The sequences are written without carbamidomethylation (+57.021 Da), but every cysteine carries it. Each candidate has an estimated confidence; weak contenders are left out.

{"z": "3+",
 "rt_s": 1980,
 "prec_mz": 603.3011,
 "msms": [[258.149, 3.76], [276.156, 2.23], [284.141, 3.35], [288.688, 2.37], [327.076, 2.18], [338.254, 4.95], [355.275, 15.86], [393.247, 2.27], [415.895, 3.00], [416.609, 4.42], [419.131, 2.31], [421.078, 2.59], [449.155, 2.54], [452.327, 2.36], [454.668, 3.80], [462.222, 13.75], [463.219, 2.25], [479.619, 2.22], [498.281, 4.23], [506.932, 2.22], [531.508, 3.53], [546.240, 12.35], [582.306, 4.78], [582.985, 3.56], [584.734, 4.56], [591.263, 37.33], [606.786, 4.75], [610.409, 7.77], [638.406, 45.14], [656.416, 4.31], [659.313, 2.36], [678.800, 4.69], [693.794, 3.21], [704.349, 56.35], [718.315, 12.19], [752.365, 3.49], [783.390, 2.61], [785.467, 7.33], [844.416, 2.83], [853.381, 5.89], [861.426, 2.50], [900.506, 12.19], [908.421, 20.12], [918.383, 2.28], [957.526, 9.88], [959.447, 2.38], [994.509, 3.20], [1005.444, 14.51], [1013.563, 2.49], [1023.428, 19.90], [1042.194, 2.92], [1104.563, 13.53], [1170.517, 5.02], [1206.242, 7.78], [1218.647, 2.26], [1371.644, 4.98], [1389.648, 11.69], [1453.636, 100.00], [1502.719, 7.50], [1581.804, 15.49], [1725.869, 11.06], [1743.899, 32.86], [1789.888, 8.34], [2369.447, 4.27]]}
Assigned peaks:
276.156,y2 +EK
462.222,y4 +AD
591.263,y5 +E
704.349,y6 +L
908.421,y8 +GM[Oxidation]
1023.428,y9 +D
1170.517,y10 +F
678.800,y11^2 +W
1453.636,y12 +P
355.275,b3 +KLL
452.327,b4 +P
638.406,b5 +W
785.467,b6 +F
393.247,b6^2
900.506,b7 +D
957.526,b8 +G
1104.563,b9 +M[Oxidation]
258.149,y2-18
844.416,y8-64
1005.444,y9-18
1389.648,y12-64
718.315,y12-18^2
1502.719,y13-64
610.409,a5
284.141,internal PW
546.240,internal PWFD
Peptide: KLLPWFDGM[Oxidation]LEADEK
Estimated confidence: high
Other candidates: -
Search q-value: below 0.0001
Precursor neutral mass: 1806.881 Da

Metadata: Sample species: Phytophthora nicotianae. Sample conditions: material: zoospore flagella membrane fraction; time: zoospore stage; medium: V8 liquid medium, then 2% water agar for 7 days, zoospores released in water; extract: membrane-enriched (Mem-PER), SDS-PAGE gel band in-gel tryptic digest. The digest was prepared with trypsin. Recorded on timsTOF Pro.